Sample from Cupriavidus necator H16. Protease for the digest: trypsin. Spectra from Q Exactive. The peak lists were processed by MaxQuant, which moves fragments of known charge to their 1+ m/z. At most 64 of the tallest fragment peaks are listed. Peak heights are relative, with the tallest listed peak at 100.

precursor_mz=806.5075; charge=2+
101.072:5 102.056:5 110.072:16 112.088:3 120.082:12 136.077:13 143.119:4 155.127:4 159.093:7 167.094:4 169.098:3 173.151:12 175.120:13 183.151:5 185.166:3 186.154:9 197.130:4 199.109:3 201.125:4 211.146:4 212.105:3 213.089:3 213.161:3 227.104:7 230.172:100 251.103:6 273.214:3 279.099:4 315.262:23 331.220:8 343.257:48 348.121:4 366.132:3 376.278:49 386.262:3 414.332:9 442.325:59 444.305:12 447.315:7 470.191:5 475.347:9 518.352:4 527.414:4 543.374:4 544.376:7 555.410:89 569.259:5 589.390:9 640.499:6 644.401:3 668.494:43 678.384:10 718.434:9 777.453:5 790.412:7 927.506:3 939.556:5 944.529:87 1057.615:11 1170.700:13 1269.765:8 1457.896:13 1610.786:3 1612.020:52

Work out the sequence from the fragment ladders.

Charge 2+ and m/z 806.5075 put the neutral mass of the precursor at 1611.000 Da.

y ions: C-terminus first, starting mass water plus a proton (19.018):
y1 376.278: +357.260 = K(+229.16)
y2 475.347: +99.069 = V
y3 589.390: +114.043 = N
y4 718.434: +129.044 = E
y6 944.529: +226.095 = a gap that fits E + P (order open)
y7 1057.615: +113.086 = L/I
y8 1170.700: +113.085 = L/I
y9 1269.765: +99.065 = V
The gap from the last y ion to the whole peptide (MH+) is 342.24, which corresponds to L/I with the terminal +229.16

Take a proton (1.007) as the start and read the b series from the N-terminus:
b1 343.257: +342.250 = L/I with the terminal +229.16
b2 442.325: +99.068 = V
b3 555.410: +113.085 = L/I
b4 668.494: +113.084 = L/I

From these steps alone: (tmt)-LVLL<gap 226.095>ENVK(tmt). Mass does not tell L from I, so L stands for either.

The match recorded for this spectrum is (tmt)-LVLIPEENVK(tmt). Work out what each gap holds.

PE accounts for the 226.095 gap (calc. 226.095).
Peptide mass: 1611.001 Da (calculated).

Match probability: 99%
Peak assignments:
y1: 376.28
y2: 475.35
y3: 589.39
y4: 718.43
y6: 944.53
y7: 1057.62
y8: 1170.70
y9: 1269.77
b1: 343.26
b2: 442.33
b3: 555.41
b4: 668.49
y6-17: 927.51
a1: 315.26
a2: 414.33
a3: 527.41
a4: 640.50
parent: 1612.02
internal IP-28: 183.15
internal VL-28: 185.17
internal PE-28: 199.11
internal IP: 211.15
internal VL: 213.16
internal PE: 227.10
internal PEEN: 470.19
internal PEENV: 569.26
E immonium: 102.06
whole tag: 230.17